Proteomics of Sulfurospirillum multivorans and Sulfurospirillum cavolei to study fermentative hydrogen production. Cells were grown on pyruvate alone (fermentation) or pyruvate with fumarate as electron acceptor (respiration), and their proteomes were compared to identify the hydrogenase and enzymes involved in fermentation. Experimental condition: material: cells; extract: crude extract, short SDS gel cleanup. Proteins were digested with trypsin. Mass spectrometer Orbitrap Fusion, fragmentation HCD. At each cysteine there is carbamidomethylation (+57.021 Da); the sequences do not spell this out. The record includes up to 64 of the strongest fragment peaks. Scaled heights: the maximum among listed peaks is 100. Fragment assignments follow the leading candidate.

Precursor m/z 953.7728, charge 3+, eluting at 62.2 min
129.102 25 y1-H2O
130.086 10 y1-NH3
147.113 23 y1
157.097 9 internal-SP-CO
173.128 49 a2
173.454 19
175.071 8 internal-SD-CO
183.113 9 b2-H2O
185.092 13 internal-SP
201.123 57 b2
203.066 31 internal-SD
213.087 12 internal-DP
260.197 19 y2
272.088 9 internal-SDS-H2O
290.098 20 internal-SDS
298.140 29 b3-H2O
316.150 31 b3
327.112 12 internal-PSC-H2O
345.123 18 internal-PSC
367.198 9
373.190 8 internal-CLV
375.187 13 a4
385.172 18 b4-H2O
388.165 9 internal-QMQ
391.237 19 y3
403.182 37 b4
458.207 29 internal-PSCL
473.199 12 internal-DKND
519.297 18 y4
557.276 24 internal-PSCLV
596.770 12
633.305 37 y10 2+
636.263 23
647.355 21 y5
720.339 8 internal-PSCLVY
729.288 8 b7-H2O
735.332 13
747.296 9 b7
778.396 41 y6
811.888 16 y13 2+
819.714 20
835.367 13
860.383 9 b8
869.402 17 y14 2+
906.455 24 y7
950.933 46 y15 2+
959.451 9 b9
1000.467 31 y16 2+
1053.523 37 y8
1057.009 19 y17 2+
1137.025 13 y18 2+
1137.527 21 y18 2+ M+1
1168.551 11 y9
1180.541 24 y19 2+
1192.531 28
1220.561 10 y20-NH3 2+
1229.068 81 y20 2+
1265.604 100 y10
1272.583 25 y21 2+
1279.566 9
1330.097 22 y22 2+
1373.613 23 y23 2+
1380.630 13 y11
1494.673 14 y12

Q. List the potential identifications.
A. LSDSPSCLVYDKNDPDFQMQQMLK
Estimated confidence: secure

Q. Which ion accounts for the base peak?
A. What appears at m/z 1265.604 is y10, namely the last 10 residues (PDFQMQQMLK), charge 1+.